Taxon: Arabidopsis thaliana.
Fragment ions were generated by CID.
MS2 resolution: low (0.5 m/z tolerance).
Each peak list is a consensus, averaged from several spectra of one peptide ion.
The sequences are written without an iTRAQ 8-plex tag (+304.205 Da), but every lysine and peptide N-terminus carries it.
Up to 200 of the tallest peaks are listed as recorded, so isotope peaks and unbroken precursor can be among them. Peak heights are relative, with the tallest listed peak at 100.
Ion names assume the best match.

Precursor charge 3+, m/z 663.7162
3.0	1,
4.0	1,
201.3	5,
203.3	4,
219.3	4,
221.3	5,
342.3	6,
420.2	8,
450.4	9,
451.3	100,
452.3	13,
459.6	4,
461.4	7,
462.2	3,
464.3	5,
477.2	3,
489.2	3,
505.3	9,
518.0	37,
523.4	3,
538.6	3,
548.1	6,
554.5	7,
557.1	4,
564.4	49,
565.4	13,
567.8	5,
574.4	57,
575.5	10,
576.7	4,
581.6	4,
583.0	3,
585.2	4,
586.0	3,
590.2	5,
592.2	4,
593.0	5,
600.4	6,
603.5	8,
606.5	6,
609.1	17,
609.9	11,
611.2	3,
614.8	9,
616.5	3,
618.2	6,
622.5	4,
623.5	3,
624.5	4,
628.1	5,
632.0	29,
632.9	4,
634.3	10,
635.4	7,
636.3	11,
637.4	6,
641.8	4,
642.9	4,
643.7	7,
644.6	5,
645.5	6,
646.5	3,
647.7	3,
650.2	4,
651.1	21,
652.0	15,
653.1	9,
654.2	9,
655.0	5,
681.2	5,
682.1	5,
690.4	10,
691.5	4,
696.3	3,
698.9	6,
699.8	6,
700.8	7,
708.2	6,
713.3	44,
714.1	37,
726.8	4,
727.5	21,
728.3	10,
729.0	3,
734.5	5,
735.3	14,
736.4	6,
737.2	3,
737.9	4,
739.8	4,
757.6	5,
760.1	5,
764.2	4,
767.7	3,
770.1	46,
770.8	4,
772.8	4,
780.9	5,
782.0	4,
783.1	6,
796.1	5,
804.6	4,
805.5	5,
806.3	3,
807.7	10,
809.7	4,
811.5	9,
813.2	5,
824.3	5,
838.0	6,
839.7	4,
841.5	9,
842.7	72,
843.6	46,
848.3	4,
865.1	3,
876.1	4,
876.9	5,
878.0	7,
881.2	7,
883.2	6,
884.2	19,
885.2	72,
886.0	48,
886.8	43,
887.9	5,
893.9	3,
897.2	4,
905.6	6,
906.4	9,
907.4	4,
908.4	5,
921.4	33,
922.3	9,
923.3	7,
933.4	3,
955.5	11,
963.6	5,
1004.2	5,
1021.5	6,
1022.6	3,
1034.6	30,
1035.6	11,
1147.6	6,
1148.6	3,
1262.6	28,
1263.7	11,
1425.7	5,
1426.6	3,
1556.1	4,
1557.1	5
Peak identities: 451.3 y1, 564.4 y2, 727.5 y3, 955.5 y5, 420.2 b1, 735.3 b4, 921.4 b5, 1034.6 b6, 518.0 b6(2+), 1147.6 b7, 574.4 b7(2+), 1262.6 b8, 632.0 b8(2+), 1425.7 b9, 713.3 b9(2+), 770.1 b10(2+), 636.3 a3, 452.3 y1 iso1, 565.4 y2 iso1, 736.4 b4 iso1, 922.3 b5 iso1, 1035.6 b6 iso1, 1148.6 b7 iso1, 1263.7 b8 iso1, 1426.6 b9 iso1
Proposed peptide: DMLAWLIDYLK, probability 99%
Elemental formula: C80[13C]14H149N19[15N]2O23S | Calculated monoisotopic mass: 1988.1266 Da | Share of listed intensity explained: 38% | Order not fixed by the main ion series: M2-A4